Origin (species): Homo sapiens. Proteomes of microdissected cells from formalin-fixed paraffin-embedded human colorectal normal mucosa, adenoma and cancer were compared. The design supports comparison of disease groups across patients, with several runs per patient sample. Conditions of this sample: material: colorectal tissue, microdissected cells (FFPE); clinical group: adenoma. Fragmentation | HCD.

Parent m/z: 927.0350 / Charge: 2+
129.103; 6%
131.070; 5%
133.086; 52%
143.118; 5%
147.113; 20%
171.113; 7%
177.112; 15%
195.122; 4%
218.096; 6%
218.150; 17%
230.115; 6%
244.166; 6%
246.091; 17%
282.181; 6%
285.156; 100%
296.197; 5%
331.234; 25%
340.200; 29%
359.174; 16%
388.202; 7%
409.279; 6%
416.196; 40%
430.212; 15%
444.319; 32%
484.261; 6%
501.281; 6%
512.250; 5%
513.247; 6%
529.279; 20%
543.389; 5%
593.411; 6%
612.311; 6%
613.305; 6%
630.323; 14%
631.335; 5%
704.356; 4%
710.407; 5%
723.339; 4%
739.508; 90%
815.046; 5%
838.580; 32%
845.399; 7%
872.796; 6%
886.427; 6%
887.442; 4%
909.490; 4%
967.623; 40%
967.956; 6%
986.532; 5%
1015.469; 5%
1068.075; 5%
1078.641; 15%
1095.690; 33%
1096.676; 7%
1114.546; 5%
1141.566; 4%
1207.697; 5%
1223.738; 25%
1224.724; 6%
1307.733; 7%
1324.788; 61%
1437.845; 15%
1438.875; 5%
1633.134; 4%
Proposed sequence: AVNMLTQQEVPVVILAK
Confidence: near certain
PTMs: none
Calculated mass: 1852.0492 Da
Mass error: +3.4 ppm
Explained intensity: 72%
From protein: Leucine--tRNA ligase, mitochondrial (LARS2, Q15031)
Species: Homo sapiens
Precursor neutral mass: 1852.055 Da
Order not shown by the fragments: A1-V2, P11-V12
Peak assignments: 147.113 -> y1, 218.150 -> y2, 331.234 -> y3, 444.319 -> y4, 543.389 -> y5, 739.508 -> y7, 838.580 -> y8, 967.623 -> y9, 1095.690 -> y10, 1223.738 -> y11, 1324.788 -> y12, 1437.845 -> y13, 171.113 -> b2, 285.156 -> b3, 416.196 -> b4, 529.279 -> b5, 630.323 -> b6, 1114.546 -> b10, 129.103 -> y1-H2O, 1078.641 -> y10-NH3, 512.250 -> b5-NH3, 612.311 -> b6-H2O, 613.305 -> b6-NH3, 143.118 -> a2, 388.202 -> a4, 218.096 -> internal-NM-CO, 230.115 -> internal-TQ, 246.091 -> internal-NM, 296.197 -> internal-VPV, 359.174 -> internal-NML, 409.279 -> internal-PVVI